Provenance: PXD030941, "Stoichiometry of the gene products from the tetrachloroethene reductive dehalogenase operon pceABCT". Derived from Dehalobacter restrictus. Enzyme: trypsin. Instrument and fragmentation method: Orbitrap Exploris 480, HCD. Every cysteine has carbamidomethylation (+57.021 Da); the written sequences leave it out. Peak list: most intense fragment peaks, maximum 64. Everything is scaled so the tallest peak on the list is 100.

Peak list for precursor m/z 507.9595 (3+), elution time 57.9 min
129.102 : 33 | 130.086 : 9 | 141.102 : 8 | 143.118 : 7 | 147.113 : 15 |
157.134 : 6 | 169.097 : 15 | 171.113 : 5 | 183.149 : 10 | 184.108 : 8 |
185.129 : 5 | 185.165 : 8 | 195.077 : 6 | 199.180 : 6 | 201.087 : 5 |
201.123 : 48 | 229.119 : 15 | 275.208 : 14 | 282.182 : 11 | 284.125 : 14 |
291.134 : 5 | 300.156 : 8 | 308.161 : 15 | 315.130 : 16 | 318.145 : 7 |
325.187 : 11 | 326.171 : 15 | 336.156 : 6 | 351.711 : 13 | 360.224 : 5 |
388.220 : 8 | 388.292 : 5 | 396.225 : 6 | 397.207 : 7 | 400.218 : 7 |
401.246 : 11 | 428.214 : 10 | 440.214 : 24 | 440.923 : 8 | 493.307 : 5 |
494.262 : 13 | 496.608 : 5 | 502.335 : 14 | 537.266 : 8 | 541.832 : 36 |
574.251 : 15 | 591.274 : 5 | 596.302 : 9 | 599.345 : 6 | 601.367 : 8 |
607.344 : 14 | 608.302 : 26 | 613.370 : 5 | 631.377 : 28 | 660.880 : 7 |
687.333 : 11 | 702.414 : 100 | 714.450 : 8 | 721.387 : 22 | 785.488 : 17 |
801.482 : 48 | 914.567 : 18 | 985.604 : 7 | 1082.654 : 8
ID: NPIDPALVAENLKK
Posterior probability: 0.99
Calculated mass: 1520.8562 Da
Mass error: +0.3 ppm
Backbone bonds with an ion: 11 of 13
Protein match: NAD-dependent malic enzyme (GQ588_06390, A0A857DG73)
Organism: Dehalobacter restrictus
Observed mass: 1520.857 Da
Stretches of unproven order: N1-I3
Peak annotations:
702.414  y(6)
201.123  int(ID-28)
801.482  y(7)
541.832  y(10)^2
129.102  y(1)-18
631.377  y(5)
608.302  b(6)
440.214  b(4)
721.387  b(7)
914.567  y(8)
315.130  int(AEN)
169.097  int(PA)
229.119  int(ID)
326.171  int(PID)
308.161  b(3)-17
147.113  y(1)
607.344  int(PIDPAL)
502.335  y(4)
284.125  int(DPA)
275.208  y(2)
351.711  y(6)^2
494.262  int(PIDPA)
282.182  int(PAL)
325.187  b(3)
401.246  y(7)^2
428.214  int(AENL)
130.086  y(1)-17
184.108  a(2)
537.266  b(5)
1082.654  y(10)
300.156  int(VAE)
141.102  int(PA-28)
143.118  int(VA-28)
397.207  int(IDPA)
985.604  y(9)
157.134  int(AL-28)
195.077  b(2)-17
599.345  y(11)^2
201.087  int(AE)
613.370  y(5)-18
185.129  int(AL)
591.274  b(6)-17
171.113  int(VA)
493.307  y(9)^2
388.292  y(3)